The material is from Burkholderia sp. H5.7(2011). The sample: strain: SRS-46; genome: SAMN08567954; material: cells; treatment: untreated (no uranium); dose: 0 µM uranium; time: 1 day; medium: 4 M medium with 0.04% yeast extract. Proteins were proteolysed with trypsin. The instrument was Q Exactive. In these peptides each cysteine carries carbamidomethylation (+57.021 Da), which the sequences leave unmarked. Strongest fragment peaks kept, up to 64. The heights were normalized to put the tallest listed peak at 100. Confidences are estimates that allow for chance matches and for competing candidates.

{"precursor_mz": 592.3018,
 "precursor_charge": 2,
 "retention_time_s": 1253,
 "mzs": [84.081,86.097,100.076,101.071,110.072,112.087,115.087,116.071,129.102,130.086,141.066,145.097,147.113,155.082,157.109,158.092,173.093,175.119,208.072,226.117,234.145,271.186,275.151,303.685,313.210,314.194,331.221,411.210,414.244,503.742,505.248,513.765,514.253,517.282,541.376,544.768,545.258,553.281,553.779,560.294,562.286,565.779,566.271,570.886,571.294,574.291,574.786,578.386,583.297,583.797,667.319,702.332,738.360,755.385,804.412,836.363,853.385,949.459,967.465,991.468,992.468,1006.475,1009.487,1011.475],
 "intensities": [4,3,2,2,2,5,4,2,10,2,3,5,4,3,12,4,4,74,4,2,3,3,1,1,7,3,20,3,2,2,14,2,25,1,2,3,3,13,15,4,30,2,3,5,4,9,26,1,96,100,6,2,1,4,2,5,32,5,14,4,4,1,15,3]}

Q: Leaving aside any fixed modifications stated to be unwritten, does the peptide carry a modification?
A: None.

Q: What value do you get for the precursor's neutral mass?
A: 1182.589 Da; that is (m/z − 1.00728) times 2.

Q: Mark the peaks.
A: 583.80 [parent-H2O++ 13C], 583.30 [parent-H2O++], 175.12 [y1+], 853.39 [b7+], 514.25 [y8++], 331.22 [y2+], 1009.49 [b8+], 505.25 [b8++], 157.11 [y1-H2O+], 313.21 [y2-H2O+], 667.32 [b5+], 112.09 [imm R-NH3], 836.36 [b7-NH3+], 992.47 [b8-NH3+], 991.47 [b8-H2O+], 158.09 [y1-NH3+], 314.19 [y2-NH3+], 517.28 [y4+], 738.36 [b6+]

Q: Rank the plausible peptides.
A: RYFAEADRR (99%)

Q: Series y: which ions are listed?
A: y1, y2, y4 and y8.

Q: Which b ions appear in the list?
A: b5, b6, b7 and b8.

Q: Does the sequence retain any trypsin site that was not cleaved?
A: No cut occurred after R1 and R8, so the count is 2.